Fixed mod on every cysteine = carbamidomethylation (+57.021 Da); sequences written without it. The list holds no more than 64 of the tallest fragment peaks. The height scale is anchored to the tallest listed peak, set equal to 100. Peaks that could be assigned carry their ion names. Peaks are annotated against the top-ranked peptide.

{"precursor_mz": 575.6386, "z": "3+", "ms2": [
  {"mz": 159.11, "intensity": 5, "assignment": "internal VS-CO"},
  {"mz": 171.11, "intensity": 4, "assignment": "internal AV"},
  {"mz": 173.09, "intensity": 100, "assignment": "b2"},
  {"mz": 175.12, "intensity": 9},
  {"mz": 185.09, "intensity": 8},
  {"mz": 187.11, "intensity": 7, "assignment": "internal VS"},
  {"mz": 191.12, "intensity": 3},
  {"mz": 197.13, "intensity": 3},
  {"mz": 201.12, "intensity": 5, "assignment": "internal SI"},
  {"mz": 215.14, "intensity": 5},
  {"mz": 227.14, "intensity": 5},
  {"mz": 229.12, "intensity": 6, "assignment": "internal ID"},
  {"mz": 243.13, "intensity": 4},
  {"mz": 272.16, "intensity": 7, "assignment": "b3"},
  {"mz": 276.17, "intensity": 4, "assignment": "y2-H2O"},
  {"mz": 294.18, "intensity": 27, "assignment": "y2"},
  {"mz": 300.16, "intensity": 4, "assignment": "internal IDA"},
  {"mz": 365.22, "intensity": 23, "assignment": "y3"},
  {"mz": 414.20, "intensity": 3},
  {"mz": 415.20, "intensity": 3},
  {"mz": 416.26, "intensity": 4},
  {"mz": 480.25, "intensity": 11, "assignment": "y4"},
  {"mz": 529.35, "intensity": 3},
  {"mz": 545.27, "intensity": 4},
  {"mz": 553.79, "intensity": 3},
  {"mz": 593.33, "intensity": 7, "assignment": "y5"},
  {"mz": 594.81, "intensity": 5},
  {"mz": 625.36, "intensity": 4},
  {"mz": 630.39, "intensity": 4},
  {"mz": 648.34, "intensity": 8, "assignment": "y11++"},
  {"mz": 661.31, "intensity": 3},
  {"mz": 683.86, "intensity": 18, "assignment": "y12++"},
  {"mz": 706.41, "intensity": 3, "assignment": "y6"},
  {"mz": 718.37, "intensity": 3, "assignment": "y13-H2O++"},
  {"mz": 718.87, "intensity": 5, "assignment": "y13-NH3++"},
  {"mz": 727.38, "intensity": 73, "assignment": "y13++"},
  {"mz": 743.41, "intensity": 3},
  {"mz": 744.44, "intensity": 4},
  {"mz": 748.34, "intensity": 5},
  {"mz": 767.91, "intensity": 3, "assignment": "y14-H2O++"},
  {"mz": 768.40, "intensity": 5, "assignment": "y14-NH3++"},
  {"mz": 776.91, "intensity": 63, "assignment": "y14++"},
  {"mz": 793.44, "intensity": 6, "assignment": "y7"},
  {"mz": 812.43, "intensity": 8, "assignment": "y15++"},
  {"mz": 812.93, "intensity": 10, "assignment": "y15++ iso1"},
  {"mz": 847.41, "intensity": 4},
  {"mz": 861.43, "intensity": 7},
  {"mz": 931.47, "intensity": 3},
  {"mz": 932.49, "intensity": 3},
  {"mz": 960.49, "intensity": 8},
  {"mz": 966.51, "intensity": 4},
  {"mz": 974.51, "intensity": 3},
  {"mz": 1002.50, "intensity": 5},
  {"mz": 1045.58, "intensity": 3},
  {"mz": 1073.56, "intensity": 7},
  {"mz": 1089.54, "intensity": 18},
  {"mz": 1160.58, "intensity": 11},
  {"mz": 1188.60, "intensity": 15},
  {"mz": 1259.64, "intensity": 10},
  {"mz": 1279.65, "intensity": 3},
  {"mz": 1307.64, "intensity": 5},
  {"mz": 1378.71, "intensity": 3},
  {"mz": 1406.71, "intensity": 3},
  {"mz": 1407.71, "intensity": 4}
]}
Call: TAVSASR(me)NMSIIDAFK
Match confidence: 80%
Observed mass: 1723.894 Da

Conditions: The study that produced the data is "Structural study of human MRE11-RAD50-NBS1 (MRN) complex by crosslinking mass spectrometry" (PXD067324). The sample was taken from Homo sapiens. Conditions of this sample: material: purified recombinant MRN complex with ATM and DNA; strain: Expi293F (expression host); treatment: BS3 crosslinking with 80 bp dsDNA, ATP and ATM; extract: in-gel trypsin digest. The peptides result from digestion with trypsin. The instrument used was Orbitrap Exploris 480. Charge deconvolution was applied to those fragments whose charge was readable.